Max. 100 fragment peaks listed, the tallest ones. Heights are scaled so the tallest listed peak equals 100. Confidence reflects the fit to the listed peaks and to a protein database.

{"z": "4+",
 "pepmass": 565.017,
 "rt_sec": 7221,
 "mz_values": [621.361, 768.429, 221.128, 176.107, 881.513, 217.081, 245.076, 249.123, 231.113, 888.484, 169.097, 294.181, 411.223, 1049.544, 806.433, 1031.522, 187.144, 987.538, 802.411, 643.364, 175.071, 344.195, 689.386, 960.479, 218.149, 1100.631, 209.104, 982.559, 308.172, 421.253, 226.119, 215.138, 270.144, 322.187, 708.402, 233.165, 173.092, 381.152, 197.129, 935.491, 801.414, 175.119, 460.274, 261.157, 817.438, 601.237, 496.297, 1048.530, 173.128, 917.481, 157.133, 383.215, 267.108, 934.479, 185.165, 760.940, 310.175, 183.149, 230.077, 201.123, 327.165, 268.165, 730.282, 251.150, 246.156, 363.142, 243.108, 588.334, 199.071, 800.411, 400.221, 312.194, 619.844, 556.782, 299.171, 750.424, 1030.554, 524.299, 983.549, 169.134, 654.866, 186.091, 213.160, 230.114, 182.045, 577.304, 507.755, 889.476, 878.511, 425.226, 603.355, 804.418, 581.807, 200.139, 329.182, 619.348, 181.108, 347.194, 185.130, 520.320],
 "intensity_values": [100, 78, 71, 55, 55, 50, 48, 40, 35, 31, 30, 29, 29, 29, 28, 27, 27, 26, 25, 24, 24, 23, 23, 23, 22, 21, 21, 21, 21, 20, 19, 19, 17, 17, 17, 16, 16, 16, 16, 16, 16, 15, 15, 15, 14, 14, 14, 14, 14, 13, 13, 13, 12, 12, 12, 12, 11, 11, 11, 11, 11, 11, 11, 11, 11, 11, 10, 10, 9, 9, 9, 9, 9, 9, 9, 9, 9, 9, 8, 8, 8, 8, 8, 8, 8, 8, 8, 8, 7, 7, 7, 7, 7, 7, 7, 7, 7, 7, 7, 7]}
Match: HENYGETGMAHLLEHLMFK
Probability: 90%
Next best: nothing close
PTMs: none
Elemental formula: C100H149N27O29S2
Calculated monoisotopic mass: 2256.0456 Da
Matched intensity: 8%
Source protein: Peptidase M16-like protein, possible Zn-dependent (Rmet_5911, Q1LAQ6)
Organism: Cupriavidus metallidurans
Neutral mass: 2256.039 Da
Residues whose order the peaks leave open: H1-E2, Y4-G5, T7-M9, A10-H11, E14-L16, F18-K19
Labelled peaks: 294.181 y_2, 344.195 y_8+++, 381.152 b_3, 601.237 b_5, 917.481 y_7, 267.108 b_2, 730.282 b_6, 363.142 b_3-H2O, 619.844 y_10++, 425.226 y_3, 804.418 y_6
Probable co-eluting peptide: SSLVAHLVAQTQLEAK [z=3] - 175.071 b_2, 218.149 y_2, 347.194 y_3, 460.274 y_4, 588.334 y_5, 689.386 y_6, 708.402 b_7, 817.438 y_7, 878.511 b_9, 888.484 y_8, 1100.631 y_10

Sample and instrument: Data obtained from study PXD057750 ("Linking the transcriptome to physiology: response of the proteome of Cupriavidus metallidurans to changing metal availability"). The sample material stems from Cupriavidus metallidurans CH34. The sample: medium: Tris-buffered mineral salt medium with sodium gluconate. Proteolysis: trypsin. MS instrument: Orbitrap Exploris 480 | fragmentation: HCD.